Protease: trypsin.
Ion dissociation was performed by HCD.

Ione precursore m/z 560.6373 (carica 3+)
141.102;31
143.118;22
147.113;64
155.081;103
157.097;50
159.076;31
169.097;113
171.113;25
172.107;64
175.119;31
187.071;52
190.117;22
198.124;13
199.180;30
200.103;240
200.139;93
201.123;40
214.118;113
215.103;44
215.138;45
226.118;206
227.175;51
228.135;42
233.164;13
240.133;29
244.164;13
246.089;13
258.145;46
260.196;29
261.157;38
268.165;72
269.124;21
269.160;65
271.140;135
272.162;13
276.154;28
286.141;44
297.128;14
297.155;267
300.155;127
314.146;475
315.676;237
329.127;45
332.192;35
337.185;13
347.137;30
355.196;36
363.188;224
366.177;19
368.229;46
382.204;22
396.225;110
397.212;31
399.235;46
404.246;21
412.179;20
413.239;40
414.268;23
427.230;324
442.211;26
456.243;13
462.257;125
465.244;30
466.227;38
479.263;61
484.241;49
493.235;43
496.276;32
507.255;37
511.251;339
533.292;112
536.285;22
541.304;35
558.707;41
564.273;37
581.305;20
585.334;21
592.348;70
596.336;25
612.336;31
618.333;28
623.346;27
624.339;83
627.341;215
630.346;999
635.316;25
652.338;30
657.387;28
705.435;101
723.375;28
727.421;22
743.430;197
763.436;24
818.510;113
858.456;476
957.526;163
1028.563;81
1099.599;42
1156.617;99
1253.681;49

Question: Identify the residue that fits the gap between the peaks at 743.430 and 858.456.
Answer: The spacing comes out at 115.026. That corresponds to aspartate (D), residue mass 115.027.

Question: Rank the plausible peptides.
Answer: [Carbamyl]-GVNLPGAAVDLPAVSEK (prob. 99%)

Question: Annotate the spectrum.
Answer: 630.346 (y6), 858.456 (y8), 314.146 (b3), 511.251 (internal-PGAAVD), 427.230 (b4), 297.155 (internal-PGAA), 200.103 (b2), 315.676 (y6^2+), 363.188 (y3), 627.341 (y13^2+), 226.118 (internal-PGA), 743.430 (y7), 957.526 (y9), 462.257 (y4), 214.118 (internal-VN), 169.097 (internal-PA), 533.292 (y5), 396.225 (internal-PGAAV), 155.081 (internal-PG), 1156.617 (y12), 200.139 (internal-NL-CO), 1028.563 (y10), 268.165 (internal-LPG), 147.113 (y1), 172.107 (a2), 479.263 (y9^2+), 1253.681 (y13), 484.241 (internal-PAVSE), 258.145 (y2-H2O), 399.235 (a4), 215.103 (internal-VD), 286.141 (internal-AVD), 228.135 (internal-NL), 1099.599 (y11), 507.255 (b5-NH3), 564.273 (b6-NH3), 355.196 (internal-PAVS), 541.304 (y11-H2O^2+), 612.336 (y6-H2O), 141.102 (internal-PA-CO), 652.338 (b7), 618.333 (y13-H2O^2+), 723.375 (b8), 276.154 (y2), 635.316 (b7-NH3), 171.113 (internal-AV), 143.118 (internal-AV-CO), 581.305 (b6)